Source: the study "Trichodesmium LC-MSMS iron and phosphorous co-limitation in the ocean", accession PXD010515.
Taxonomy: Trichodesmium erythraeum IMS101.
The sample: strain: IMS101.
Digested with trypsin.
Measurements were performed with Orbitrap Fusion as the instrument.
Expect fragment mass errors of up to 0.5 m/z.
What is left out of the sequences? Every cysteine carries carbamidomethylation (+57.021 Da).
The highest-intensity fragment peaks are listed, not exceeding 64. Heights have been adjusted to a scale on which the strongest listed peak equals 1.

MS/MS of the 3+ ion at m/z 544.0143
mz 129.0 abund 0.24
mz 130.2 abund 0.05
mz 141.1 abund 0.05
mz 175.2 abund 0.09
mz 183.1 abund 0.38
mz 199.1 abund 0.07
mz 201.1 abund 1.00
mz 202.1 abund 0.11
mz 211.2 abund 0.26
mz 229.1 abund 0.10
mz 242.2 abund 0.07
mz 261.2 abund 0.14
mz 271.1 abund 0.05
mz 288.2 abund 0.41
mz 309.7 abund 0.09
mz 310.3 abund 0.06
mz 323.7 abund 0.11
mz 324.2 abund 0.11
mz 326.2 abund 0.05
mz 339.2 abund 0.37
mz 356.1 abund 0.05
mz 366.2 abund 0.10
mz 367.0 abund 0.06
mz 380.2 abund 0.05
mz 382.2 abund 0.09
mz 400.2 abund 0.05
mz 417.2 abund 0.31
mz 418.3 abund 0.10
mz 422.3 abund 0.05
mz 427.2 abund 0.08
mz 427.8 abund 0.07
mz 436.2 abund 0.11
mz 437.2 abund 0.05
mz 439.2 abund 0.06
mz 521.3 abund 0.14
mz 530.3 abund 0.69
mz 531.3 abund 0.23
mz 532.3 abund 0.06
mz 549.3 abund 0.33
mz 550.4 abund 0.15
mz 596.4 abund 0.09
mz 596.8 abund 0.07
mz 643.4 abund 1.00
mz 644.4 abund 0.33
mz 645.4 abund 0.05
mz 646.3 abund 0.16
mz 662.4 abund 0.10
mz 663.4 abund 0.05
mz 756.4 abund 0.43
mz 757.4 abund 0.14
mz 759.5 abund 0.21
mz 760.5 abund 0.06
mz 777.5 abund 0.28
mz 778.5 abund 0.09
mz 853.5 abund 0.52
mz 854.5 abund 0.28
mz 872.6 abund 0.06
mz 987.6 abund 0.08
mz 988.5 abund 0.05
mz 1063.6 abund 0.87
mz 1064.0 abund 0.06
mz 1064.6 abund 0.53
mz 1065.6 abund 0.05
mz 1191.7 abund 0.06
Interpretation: DLPLKPIPLLIELR
Conf.: confident, 99%
Other possibilities: none
PTMs: none
Elemental formula: C78H136N18O19
Precursor error: -1.1 ppm
Intensity explained: 69%
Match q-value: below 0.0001
Precursor neutral mass: 1629.021 Da
Marked peaks: 175.2: y1, 201.1: a2, 229.1: b2, 271.1: y2-NH3, 288.2: y2, 326.2: b3, 380.2: b7-H2O(2+), 400.2: y3-NH3, 417.2: y3, 418.3: y3 iso1, 427.2: y7(2+), 439.2: b4, 530.3: y4, 531.3: y4 iso1, 549.3: b5-H2O, 550.4: b5-H2O iso1, 596.4: y10(2+), 643.4: y5, 644.4: y5 iso1, 646.3: b6-H2O, 756.4: y6, 757.4: y6 iso1, 759.5: b7-H2O, 760.5: b7-H2O iso1, 777.5: b7, 778.5: b7 iso1, 853.5: y7, 854.5: y7 iso1, 987.6: b9, 988.5: b9 iso1, 1063.6: y9, 1191.7: y10